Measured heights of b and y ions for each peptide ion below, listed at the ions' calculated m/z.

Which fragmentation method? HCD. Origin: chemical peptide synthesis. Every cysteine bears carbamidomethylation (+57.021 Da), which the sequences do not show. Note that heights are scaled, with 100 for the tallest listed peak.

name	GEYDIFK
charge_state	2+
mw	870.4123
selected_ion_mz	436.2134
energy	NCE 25
#m/z,Abundance (%),ion
147.113,10,y1
187.071,46,b2
294.181,31,y2
343.181,8,y5++
350.135,1,b3
407.265,15,y3
465.162,2,b4
522.292,23,y4
685.356,100,y5
$$$$

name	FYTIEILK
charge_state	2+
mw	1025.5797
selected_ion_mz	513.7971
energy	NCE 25
#m/z,Abundance (%),ion
147.113,4,y1
260.197,3,y2
311.139,25,b2
373.281,3,y3
412.187,4,b3
440.263,2,y7++
502.324,6,y4
615.408,11,y5
716.455,100,y6
879.519,16,y7
$$$$

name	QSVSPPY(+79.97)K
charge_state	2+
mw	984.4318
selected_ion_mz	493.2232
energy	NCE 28
#m/z,Abundance (%),ion
147.113,3,y1
216.098,7,b2
292.628,8,y4++
315.166,5,b3
336.144,6,y5++
390.142,5,y2
487.195,28,y3
584.248,100,y4
671.280,44,y5
770.348,14,y6
839.333,1,b7
857.380,7,y7
$$$$

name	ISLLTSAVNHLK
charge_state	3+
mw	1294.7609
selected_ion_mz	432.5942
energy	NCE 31
#m/z,Abundance (%),ion
147.113,35,y1
201.123,100,b2
260.197,16,y2
305.687,2,y5++
314.207,23,b3
341.206,7,y6++
384.722,13,y7++
397.256,25,y3
435.246,24,y8++
491.788,20,y9++
511.299,29,y4
548.330,5,y10++
591.846,9,y11++
610.367,28,y5
615.371,6,b6
681.404,35,y6
768.436,73,y7
869.484,95,y8
982.568,35,y9
$$$$

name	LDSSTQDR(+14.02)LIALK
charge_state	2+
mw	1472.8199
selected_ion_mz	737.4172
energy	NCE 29
#m/z,Abundance (%),ion
147.113,36,y1
229.118,14,b2
260.197,32,y2
316.150,5,b3
331.234,33,y3
444.318,5,y4
459.220,2,b8++
485.806,2,y8++
515.762,11,b9++
536.330,5,y9++
572.304,8,b10++
579.846,8,y10++
607.822,14,b11++
623.362,100,y11++
680.875,17,y12++
727.519,13,y6
747.316,3,b7
842.546,6,y7
917.432,6,b8
970.604,9,y8
1030.516,14,b9
1071.652,8,y9
1143.600,34,b10
1158.684,5,y10
1214.638,47,b11
1245.716,8,y11
1327.722,35,b12
1360.743,2,y12
$$$$

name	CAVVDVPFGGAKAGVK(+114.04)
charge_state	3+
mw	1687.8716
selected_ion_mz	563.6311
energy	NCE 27
#m/z,Abundance (%),ion
232.075,35,b2
261.156,26,y1
331.143,44,b3
344.211,3,y6++
360.224,3,y2
372.722,4,y7++
401.233,6,y8++
417.246,2,y3
430.212,11,b4
474.767,1,y9++
488.283,8,y4
523.293,100,y10++
545.239,39,b5
572.827,10,y11++
630.341,5,y12++
644.307,44,b6
665.335,3,b14++
679.875,9,y13++
687.415,8,y6
714.869,2,b15++
729.409,9,y14++
741.360,6,b7
744.436,18,y7
801.458,53,y8
948.526,22,y9
1045.579,27,y10
$$$$

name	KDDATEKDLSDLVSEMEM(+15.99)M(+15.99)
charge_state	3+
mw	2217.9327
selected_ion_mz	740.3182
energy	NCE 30
#m/z,Abundance (%),ion
166.053,100,y1
244.129,6,b2
313.089,59,y2
359.156,5,b3
430.193,5,b4
442.131,9,y3
452.206,6,b8++
508.748,3,b9++
531.241,5,b5
552.264,5,b10++
573.172,12,y4
609.778,21,b11++
660.284,8,b6
666.320,27,b12++
715.854,24,b13++
759.370,8,b14++
788.378,4,b7
789.246,7,y6
823.891,25,b15++
889.412,8,b16++
903.405,6,b8
953.933,16,b17++
1016.490,5,b9
1027.451,6,b18++
1103.521,4,b10
1331.633,3,b12
$$$$

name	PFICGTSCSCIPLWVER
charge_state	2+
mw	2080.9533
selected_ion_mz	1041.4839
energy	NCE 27
#m/z,Abundance (%),ion
175.119,10,y1
245.128,45,b2
304.162,12,y2
358.213,18,b3
403.230,19,y3
518.243,11,b4
589.309,15,y4
676.312,4,b6
763.344,3,b7
799.446,100,y6
862.881,8,y14++
912.530,10,y7
919.423,9,y15++
923.375,4,b8
1072.561,10,y8
1159.593,17,y9
1170.438,7,b10
1283.522,22,b11
1319.624,22,y10
1406.656,31,y11
1493.659,3,b13
1507.703,10,y12
1564.725,31,y13
1724.755,41,y14
1837.839,10,y15
$$$$

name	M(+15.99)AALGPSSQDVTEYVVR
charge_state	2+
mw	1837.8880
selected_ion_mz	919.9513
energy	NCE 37
#m/z,Abundance (%),ion
175.119,15,y1
219.080,100,b2
274.187,8,y2
290.117,60,b3
373.256,4,y3
460.222,3,b5
536.319,16,y4
665.362,5,y5
766.409,15,y6
865.478,29,y7
980.505,15,y8
1108.563,8,y9
1195.595,15,y10
1282.627,11,y11
1379.680,27,y12
1436.702,40,y13
1549.786,13,y14
$$$$